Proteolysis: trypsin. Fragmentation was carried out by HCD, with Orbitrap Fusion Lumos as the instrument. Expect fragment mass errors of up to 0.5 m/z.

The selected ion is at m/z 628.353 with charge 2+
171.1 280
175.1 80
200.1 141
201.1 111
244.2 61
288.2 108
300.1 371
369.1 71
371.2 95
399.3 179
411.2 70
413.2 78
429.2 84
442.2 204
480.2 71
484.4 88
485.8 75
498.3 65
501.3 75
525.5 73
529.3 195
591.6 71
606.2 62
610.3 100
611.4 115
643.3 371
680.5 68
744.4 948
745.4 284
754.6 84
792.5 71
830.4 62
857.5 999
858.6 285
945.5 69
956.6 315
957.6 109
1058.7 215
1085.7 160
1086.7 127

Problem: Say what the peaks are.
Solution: 175.1 = y1, 442.2 = y4, 529.3 = y5, 643.3 = y6, 744.4 = y7, 857.5 = y8, 429.2 = y8++, 956.6 = y9, 1085.7 = y10, 171.1 = b2, 300.1 = b3, 399.3 = b4, 371.2 = a4, 484.4 = a5, 745.4 = y7 13C, 858.6 = y8 13C, 957.6 = y9 13C, 1086.7 = y10 13C

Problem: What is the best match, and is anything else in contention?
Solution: GIEVLTNSPAVR
Conf.: near certain